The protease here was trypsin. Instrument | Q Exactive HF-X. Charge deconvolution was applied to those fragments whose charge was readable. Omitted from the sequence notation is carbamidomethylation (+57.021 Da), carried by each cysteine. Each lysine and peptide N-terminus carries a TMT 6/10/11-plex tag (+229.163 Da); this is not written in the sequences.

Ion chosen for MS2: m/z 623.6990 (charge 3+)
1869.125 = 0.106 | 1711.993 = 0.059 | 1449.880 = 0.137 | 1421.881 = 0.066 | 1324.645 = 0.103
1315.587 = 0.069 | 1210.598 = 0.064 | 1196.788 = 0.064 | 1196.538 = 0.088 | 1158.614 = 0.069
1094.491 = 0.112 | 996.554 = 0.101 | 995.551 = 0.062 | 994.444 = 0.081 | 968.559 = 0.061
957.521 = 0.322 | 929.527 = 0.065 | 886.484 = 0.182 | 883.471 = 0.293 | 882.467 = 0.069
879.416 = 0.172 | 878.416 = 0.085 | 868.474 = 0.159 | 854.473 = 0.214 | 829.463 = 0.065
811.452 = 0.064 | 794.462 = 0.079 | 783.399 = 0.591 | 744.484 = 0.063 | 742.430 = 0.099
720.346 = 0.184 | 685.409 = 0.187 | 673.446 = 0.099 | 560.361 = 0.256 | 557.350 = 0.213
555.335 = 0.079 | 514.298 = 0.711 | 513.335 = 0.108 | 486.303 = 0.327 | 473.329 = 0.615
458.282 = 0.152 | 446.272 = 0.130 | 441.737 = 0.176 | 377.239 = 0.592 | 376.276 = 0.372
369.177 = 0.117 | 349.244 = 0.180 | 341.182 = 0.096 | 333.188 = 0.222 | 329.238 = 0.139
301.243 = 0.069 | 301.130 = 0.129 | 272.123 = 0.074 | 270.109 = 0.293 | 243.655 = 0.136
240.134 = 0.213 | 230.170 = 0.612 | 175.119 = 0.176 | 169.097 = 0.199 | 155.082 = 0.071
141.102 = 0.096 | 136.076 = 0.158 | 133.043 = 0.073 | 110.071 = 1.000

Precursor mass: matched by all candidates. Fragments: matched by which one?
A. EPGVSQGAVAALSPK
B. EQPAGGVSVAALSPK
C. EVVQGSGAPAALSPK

Candidate C.

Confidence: 98%
Identified fragments: 376.276 (y1), 473.329 (y2), 560.361 (y3), 673.446 (y4), 744.484 (y5), 458.282 (b2), 557.350 (b3), 685.409 (b4), 742.430 (b5), 829.463 (b6), 886.484 (b7), 957.521 (b8), 555.335 (y10-H2O^2+), 811.452 (b6-H2O), 868.474 (b7-H2O), 929.527 (a8), 240.134 (internal APA), 230.170 (whole tag)